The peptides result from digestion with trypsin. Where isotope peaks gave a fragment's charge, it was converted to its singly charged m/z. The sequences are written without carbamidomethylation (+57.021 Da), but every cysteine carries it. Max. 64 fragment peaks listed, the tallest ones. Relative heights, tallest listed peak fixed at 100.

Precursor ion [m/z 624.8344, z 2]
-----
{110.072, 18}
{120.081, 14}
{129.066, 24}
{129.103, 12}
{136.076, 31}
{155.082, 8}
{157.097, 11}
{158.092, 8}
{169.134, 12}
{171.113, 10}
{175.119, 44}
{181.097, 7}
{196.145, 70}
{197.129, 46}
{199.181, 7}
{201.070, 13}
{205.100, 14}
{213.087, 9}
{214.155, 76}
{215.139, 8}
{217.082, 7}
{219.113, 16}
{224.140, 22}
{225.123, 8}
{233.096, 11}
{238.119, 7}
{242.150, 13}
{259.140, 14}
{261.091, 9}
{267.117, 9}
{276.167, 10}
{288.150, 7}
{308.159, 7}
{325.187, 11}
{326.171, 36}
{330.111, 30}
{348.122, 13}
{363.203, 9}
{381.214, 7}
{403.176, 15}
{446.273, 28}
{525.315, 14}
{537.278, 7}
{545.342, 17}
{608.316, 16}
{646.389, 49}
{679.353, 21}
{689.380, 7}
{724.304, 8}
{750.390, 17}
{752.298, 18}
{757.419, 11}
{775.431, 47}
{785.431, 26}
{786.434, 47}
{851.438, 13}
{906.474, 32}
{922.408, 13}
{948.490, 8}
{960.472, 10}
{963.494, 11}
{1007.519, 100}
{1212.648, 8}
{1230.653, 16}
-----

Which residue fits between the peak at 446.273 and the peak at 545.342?
Here the gap is 99.069, a match for valine (V) with its residue mass of 99.068.

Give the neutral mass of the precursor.
A neutral mass of 1247.654 Da follows from (m/z − 1.00728) × 2.

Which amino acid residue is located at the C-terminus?
Residue: arginine (R).

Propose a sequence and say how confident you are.
QITMETVGLTR
How sure: 0.99

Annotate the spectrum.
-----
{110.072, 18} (?)
{120.081, 14} (?)
{129.066, 24} (?)
{129.103, 12} (internal VG-CO)
{136.076, 31} (?)
{155.082, 8} (?)
{157.097, 11} (internal VG)
{158.092, 8} (y1-NH3+)
{169.134, 12} (?)
{171.113, 10} (internal GL)
{175.119, 44} (y1+)
{181.097, 7} (?)
{196.145, 70} (?)
{197.129, 46} (internal IT-H2O)
{199.181, 7} (?)
{201.070, 13} (?)
{205.100, 14} (internal TM-CO)
{213.087, 9} (?)
{214.155, 76} (a2+)
{215.139, 8} (internal IT)
{217.082, 7} (?)
{219.113, 16} (?)
{224.140, 22} (b2-H2O+)
{225.123, 8} (b2-NH3+)
{233.096, 11} (internal TM)
{238.119, 7} (?)
{242.150, 13} (b2+)
{259.140, 14} (y2-NH3+)
{261.091, 9} (internal ME)
{267.117, 9} (?)
{276.167, 10} (y2+)
{288.150, 7} (?)
{308.159, 7} (?)
{325.187, 11} (b3-H2O+)
{326.171, 36} (b3-NH3+)
{330.111, 30} (?)
{348.122, 13} (?)
{363.203, 9} (?)
{381.214, 7} (?)
{403.176, 15} (?)
{446.273, 28} (y4+)
{525.315, 14} (?)
{537.278, 7} (?)
{545.342, 17} (y5+)
{608.316, 16} (?)
{646.389, 49} (y6+)
{679.353, 21} (?)
{689.380, 7} (?)
{724.304, 8} (?)
{750.390, 17} (?)
{752.298, 18} (?)
{757.419, 11} (y7-H2O+)
{775.431, 47} (y7+)
{785.431, 26} (?)
{786.434, 47} (?)
{851.438, 13} (?)
{906.474, 32} (y8+)
{922.408, 13} (?)
{948.490, 8} (?)
{960.472, 10} (?)
{963.494, 11} (?)
{1007.519, 100} (y9+)
{1212.648, 8} (?)
{1230.653, 16} (?)
-----

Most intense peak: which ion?
Ion y9+ is the peak at m/z 1007.519: the last 9 residues (TMETVGLTR), charge 1+.

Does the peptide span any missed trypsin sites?
No, none.

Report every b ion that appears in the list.
b2.

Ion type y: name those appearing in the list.
y1, y2, y4, y5, y6, y7, y8 and y9.